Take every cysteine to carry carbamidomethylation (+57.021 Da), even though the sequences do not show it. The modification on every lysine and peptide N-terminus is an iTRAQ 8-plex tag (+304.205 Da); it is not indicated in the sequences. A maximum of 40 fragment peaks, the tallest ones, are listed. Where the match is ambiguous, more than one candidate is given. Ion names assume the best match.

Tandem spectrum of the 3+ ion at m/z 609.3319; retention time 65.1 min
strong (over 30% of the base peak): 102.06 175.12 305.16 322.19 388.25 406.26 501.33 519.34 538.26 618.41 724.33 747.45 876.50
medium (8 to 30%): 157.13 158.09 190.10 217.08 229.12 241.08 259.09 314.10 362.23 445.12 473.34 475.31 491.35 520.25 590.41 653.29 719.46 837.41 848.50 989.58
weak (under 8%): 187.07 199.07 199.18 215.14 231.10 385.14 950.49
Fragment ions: 102.06 (Imm-E) | 158.09 (y1-17) | 175.12 (y1) | 187.07 (int AD) | 199.07 (int SE-18) | 217.08 (int SE) | 229.12 (int VE) | 231.10 (int EE-28) | 241.08 (int EE-18) | 259.09 (int EE) | 305.16 (y2-17) | 322.19 (y2) | 406.26 (b1) | 491.35 (a2) | 501.33 (b2-18) | 519.34 (b2) | 520.25 (y4-18) | 538.26 (y4) | 590.41 (a3) | 618.41 (b3) | 653.29 (y5) | 719.46 (a4) | 724.33 (y6) | 747.45 (b4) | 837.41 (y7) | 848.50 (a5) | 876.50 (b5) | 950.49 (y8) | 989.58 (b6)
Best hit: TIVEELLADSEFR (99%)
Calculated mass: 1824.9776 Da
Precursor error: -2.0 ppm
Intensity explained: 85%
Cleavages seen: 11 of 12
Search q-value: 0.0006
Protein match: Deoxynucleotidyltransferase, terminal, interacting protein 2 (Dnttip2, D3ZHM7)

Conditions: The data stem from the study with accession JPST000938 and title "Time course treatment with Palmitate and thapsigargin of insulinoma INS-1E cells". The sample under study is from Rattus rattus. Recorded for this sample: material: INS-1E insulinoma cells; strain: INS-1E. Enzymatic digestion was performed using trypsin. MS2 spectra: HCD, acquired on LTQ Orbitrap Velos.